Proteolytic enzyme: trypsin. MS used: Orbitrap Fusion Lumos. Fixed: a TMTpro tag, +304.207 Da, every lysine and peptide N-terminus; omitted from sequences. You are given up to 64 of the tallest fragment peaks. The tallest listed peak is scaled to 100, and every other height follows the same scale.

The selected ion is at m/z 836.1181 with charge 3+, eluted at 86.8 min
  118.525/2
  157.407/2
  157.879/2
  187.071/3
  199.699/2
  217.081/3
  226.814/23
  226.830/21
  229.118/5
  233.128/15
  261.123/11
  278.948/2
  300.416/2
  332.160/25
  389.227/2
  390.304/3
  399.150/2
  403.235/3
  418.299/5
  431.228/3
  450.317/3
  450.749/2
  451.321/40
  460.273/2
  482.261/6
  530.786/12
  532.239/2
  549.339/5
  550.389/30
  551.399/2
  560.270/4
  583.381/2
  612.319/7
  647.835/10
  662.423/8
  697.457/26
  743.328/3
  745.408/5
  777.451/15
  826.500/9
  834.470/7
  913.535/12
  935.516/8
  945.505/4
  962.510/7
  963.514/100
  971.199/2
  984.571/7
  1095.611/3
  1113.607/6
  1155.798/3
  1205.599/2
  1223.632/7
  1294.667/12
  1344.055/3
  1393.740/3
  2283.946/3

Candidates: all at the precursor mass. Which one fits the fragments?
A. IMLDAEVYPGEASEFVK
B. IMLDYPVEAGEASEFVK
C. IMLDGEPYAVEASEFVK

Answer C: IMLDGEPYAVEASEFVK. In terms of matched b and y ions, the counts are 12 for A, 12 for B and 16 for C.

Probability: 99%
Marked peaks: 187.07: int. GE | 217.08: int. SE | 229.12: int. LD | 233.13: int. PY-CO | 261.12: int. PY | 332.16: int. PYA | 390.30: a1+ | 399.15: int. DGEP | 418.30: b1+ | 431.23: int. PYAV | 451.32: y1+ | 549.34: b2+ | 550.39: y2+ | 560.27: int. PYAVE | 662.42: b3+ | 697.46: y3+ | 777.45: b4+ | 826.50: y4+ | 834.47: b5+ | 913.54: y5+ | 935.52: a6+ | 945.51: b6-H2O+ | 963.51: b6+ | 984.57: y6+ | 1095.61: y7-H2O+ | 1113.61: y7+ | 1223.63: b8+ | 1294.67: b9+ | 1393.74: b10+